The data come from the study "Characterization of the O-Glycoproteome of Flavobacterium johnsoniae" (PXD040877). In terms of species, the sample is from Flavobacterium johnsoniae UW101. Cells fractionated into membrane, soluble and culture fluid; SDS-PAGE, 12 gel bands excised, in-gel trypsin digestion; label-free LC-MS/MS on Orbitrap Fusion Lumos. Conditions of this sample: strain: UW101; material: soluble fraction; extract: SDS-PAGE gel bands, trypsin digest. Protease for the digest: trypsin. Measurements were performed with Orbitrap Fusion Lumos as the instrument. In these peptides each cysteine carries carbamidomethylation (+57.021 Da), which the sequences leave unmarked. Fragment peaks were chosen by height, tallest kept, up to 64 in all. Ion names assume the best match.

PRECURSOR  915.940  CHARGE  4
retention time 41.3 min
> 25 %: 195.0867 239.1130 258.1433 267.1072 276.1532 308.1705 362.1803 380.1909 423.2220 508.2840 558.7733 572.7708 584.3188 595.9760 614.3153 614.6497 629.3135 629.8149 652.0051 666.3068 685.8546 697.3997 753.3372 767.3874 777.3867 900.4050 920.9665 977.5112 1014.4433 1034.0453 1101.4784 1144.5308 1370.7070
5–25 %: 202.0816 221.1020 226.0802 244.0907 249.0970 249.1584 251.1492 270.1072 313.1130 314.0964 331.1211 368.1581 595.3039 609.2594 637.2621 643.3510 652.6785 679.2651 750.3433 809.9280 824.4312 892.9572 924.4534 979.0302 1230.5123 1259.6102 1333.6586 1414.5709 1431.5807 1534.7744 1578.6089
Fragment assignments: y2 +EK 276.15; y3 +F 423.22; y5 +NE 666.31; y6 +S 753.34; y7 +F 900.41; y8 +N 1014.44; y9 +S 1101.48; y10 +E 1230.51; y12 +SN 1431.58; b2 +HE 267.11; b3 +I 380.19; b4 +K 508.28; b7 +PGD 777.39; b8 +F 924.45; b10 +GY 1144.53; b10^2 572.77; b11^2 +I 629.31; b12 +I 1370.71; b12^2 685.85; b13^2 +Y 767.39; b15^3 +LH 595.30; b16^2 +G 920.97; b16^3 614.32; b17^2 +I 977.51; b17^3 652.01; b18^2 +I 1034.05; y2-H2O 258.14; y12-NH3 1414.57; b2-H2O 249.10; b3-H2O 362.18; a2 239.11; int(HG) 195.09; int(SN) 202.08; int(NE-H2O) 226.08; int(NE) 244.09; int(LH) 251.15; int(PGD) 270.11; int(LHG) 308.17; int(SNE-H2O) 313.11; int(SNE) 331.12; int(FGY) 368.16; int(PGDFGY) 637.26; b16^3 isotope 614.65; b11^2 isotope 629.81
Likeliest peptide: HEIKPGDFGYIIYLHGIIYSNESNFSNEFEK
Chance of being right: 99%
Intensity explained: 80%; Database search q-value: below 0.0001; Protein: GCN5-related N-acetyltransferase (Fjoh_2015, A5FIB9); Position in protein: 152-182; Measured neutral mass: 3659.731 Da